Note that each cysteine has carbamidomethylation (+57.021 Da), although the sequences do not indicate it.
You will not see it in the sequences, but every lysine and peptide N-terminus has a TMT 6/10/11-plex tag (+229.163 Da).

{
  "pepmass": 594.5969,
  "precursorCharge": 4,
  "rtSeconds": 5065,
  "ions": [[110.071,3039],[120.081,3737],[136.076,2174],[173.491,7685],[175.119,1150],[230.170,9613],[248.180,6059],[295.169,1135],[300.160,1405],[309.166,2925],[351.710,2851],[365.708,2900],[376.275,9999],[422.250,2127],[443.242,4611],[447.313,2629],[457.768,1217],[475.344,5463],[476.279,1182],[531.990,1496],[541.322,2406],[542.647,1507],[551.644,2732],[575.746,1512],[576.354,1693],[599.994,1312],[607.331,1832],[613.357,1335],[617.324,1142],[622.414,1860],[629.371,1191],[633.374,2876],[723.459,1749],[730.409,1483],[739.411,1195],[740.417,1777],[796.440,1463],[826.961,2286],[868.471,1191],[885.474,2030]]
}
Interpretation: RPTWDKPSPETFVK
Confidence in the match: probable, 90%
Modified residues: only the fixed ones; Calculated monoisotopic mass: 2374.3618 Da; Share of listed intensity explained: 43%; Cleavages seen: 6 of 13; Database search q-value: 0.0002; Residues whose order the peaks leave open: R1-D5, K6-S8, P9-E10
What each peak is:
| m/z | ion |
|---|---|
| 376.275 | y1 |
| 230.170 | intact tag |
| 475.344 | y2 |
| 443.242 | b5(2+) |
| 120.081 | imm F |
| 551.644 | b10(3+) |
| 826.961 | b10(2+) |
| 885.474 | b5 |
| 622.414 | y3 |
| 723.459 | y4 |
| 613.357 | b6-NH3(2+) |
| 476.279 | b8(3+) |

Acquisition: Source species: Sus scrofa domesticus. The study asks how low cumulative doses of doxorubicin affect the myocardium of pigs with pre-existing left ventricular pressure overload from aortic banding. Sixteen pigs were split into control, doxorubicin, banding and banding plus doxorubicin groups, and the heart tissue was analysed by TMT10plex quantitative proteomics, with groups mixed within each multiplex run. Peptides were produced with trypsin as the protease. Mass spectrometer: Orbitrap Fusion. Fragmentation method: HCD.